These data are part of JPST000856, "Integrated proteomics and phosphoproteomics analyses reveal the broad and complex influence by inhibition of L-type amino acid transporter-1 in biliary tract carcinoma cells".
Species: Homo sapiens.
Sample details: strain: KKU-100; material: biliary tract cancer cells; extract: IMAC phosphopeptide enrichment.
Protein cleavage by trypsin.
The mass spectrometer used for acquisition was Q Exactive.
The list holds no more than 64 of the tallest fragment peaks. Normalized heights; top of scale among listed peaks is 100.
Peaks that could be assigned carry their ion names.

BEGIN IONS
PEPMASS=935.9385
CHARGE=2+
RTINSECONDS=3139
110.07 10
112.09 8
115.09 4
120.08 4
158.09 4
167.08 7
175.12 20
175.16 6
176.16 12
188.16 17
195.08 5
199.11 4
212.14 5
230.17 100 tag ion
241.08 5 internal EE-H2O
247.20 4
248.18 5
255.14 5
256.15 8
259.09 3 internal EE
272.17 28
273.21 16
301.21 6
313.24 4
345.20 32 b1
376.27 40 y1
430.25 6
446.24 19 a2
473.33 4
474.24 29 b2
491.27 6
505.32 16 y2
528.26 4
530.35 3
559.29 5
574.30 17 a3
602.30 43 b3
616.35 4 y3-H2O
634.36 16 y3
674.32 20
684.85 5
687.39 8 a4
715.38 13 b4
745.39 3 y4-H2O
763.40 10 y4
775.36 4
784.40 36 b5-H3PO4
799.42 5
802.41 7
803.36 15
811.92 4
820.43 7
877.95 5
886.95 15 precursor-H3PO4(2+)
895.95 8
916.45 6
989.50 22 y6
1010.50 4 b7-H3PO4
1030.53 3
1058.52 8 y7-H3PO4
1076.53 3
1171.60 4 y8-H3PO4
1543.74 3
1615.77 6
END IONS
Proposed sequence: (tmt)-DEQLS(ph)PEEEEK(tmt)
Posterior probability: 0.99
PTMs: a TMT 6/10/11-plex tag on the N-terminus, phosphorylation on S5 and a TMT 6/10/11-plex tag on K11; Theoretical neutral mass: 1869.8651 Da; Error: -1.4 ppm; Explained intensity: 59%; Bonds covered: 9 of 10; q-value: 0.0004; Source protein: Fos-related antigen 2 (FOSL2, P15408); Observed mass: 1869.862 Da